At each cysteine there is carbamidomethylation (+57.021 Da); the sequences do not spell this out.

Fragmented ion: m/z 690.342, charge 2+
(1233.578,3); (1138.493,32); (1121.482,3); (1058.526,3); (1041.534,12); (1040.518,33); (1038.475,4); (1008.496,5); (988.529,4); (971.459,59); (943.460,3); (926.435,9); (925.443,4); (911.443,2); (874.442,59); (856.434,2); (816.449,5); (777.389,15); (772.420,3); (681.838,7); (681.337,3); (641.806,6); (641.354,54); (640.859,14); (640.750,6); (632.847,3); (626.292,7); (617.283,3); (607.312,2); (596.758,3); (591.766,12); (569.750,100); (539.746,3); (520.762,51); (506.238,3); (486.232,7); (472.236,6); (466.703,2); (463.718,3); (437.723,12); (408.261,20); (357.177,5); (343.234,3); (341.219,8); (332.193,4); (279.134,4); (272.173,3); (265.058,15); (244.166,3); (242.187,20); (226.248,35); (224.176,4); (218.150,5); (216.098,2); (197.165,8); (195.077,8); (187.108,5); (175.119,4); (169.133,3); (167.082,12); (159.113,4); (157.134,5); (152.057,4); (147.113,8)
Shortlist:
- KIPS[Phospho]PPNSFNAK (confidence 99%)
Theoretical neutral mass: 1378.6646 Da
Intensity explained: 60%
Order taken from the database: P3-S4, P6-F9
What each peak is: y10^2 = 569.75, y8 = 874.44, prec-H3PO4^2 = 641.35, y10-H3PO4^2 = 520.76, y10-H3PO4 = 1040.52, y10 = 1138.49, b4-H3PO4 = 408.26, b2 = 242.19, int. PS[Phospho] = 265.06, y7 = 777.39, y8^2 = 437.72, y1 = 147.11, y11^2 = 626.29, y9-H3PO4^2 = 472.24, y2 = 218.15, y3 = 332.19, b2-H2O = 224.18, prec-H2O^2 = 681.34, b4 = 506.24, y9-H3PO4 = 943.46, b11^2 = 617.28, y8-H2O = 856.43

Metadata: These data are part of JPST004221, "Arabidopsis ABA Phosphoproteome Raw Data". Sample origin: Arabidopsis thaliana. Sample conditions: strain: Col-0; genotype: wild type; material: root; treatment: abscisic acid (ABA); dose: 50 µM; time: 0 min; extract: phosphopeptide enrichment (HAMMOC). The sample was digested using trypsin. MS2 spectra: HCD, acquired on Q Exactive.